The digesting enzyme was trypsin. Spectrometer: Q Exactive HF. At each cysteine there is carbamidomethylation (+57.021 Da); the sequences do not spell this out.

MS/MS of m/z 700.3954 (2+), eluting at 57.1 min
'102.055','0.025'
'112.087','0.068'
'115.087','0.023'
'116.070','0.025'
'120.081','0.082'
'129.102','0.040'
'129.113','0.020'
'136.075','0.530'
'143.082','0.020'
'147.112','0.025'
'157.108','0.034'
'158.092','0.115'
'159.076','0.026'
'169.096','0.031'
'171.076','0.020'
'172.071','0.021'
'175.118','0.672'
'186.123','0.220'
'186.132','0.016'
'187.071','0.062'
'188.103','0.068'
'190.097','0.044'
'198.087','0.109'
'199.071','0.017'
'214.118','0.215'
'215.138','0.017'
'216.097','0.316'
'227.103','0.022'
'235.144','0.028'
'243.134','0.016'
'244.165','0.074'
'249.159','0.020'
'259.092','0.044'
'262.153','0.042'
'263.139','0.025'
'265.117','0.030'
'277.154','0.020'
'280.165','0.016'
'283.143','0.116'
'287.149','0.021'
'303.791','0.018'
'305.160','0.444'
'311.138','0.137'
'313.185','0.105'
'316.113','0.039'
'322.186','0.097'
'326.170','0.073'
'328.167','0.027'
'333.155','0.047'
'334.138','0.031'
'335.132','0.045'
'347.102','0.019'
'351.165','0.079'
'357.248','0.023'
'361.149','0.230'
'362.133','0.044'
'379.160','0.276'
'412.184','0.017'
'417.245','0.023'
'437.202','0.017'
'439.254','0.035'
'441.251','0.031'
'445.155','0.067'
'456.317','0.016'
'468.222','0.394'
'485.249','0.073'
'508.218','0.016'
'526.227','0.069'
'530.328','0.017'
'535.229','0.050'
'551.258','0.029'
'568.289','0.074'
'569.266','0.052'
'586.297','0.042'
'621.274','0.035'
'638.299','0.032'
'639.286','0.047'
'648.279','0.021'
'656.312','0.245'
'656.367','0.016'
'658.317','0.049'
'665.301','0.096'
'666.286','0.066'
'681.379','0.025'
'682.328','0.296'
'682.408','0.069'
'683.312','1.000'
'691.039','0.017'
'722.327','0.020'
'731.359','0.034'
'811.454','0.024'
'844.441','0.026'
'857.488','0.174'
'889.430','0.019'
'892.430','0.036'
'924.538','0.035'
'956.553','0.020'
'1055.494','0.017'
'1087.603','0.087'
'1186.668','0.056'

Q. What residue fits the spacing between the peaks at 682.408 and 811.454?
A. The gap comes to 129.046. The residue that fits is glutamate (E), residue mass 129.043.

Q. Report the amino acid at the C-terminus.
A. Lysine, symbol K.

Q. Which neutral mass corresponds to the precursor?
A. The expression (m/z − 1.00728) × 2 evaluates to 1398.776 Da.

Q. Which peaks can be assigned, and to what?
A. 147.112 (y1+) | 244.165 (y2+) | 357.248 (y3+) | 456.317 (y4+) | 682.408 (y6+) | 811.454 (y7+) | 924.538 (y8+) | 1087.603 (y9+) | 1186.668 (y10+) | 214.118 (b2+) | 313.185 (b3+) | 129.102 (y1-H2O+) | 186.123 (a2+) | 102.055 (imm E) | 136.075 (imm Y)

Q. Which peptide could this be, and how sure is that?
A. NVVYLEPEVIPK (99%)

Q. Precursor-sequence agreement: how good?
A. Using the theoretical m/z of 700.3952, one obtains an error of +0.3 ppm.

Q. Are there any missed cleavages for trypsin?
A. The peptide contains none.

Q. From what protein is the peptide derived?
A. ETS-related transcription factor Elf-2-like (LOC116303140, A0A6P8INS3, Actinia tenebrosa), residues 129 to 140.